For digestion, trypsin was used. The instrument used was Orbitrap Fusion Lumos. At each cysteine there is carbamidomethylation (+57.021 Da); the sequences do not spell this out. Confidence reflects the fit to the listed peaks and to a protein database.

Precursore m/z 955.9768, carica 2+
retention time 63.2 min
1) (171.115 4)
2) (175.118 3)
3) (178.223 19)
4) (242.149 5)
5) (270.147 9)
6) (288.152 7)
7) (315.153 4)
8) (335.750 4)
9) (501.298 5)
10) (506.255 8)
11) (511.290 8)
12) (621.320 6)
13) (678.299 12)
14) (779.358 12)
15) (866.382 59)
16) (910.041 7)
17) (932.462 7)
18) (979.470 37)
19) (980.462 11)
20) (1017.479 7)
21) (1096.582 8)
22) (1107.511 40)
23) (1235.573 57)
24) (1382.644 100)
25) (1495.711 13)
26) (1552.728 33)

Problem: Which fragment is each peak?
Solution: y1 at 175.12; y4 at 506.26; y6 at 678.30; y7 at 779.36; y8 at 866.38; y9 at 979.47; y10 at 1107.51; y11 at 1235.57; y12 at 1382.64; y13 at 1495.71; y14 at 1552.73; b3 at 288.15; b9 at 932.46; b3-H2O at 270.15; b6-H2O at 511.29; int. QI at 242.15

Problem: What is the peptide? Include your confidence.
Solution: SSIAGLFQQISTGDETTR
Conf.: secure, 99%

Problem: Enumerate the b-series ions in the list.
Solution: b3 and b9.